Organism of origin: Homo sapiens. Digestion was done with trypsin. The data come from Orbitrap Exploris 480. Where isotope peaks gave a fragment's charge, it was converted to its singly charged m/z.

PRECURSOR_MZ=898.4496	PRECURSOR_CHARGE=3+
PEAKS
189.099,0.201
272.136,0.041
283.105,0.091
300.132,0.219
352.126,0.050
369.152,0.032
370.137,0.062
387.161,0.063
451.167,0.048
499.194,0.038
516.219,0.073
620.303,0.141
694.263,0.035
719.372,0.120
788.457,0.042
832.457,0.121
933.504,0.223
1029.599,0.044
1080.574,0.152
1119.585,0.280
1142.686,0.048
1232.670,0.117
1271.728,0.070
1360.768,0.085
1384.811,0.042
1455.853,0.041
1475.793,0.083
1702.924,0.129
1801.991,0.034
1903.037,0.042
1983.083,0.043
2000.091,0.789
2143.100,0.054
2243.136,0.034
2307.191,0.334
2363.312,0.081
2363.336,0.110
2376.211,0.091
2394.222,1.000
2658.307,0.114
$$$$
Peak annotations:
a2 272.14
b2-NH3 283.11
b2 300.13
b3-H2O 369.15
b3-NH3 370.14
b3 387.16
b4-H2O 516.22
y5 620.30
b5 694.26
y6 719.37
y7 832.46
y8 933.50
y18²⁺ 1080.57
y9 1119.59
y10 1232.67
y11 1360.77
y12 1475.79
y14 1702.92
y15 1801.99
y16 1903.04
y17 2000.09
y19 2307.19
y20-H2O 2376.21
y20 2394.22
Top candidate: [Carbamidomethyl]-NQSFC[Carbamidomethyl]PTVNLDKLWTLVSEQTR
Reliability: 0.70
Not ruled out: -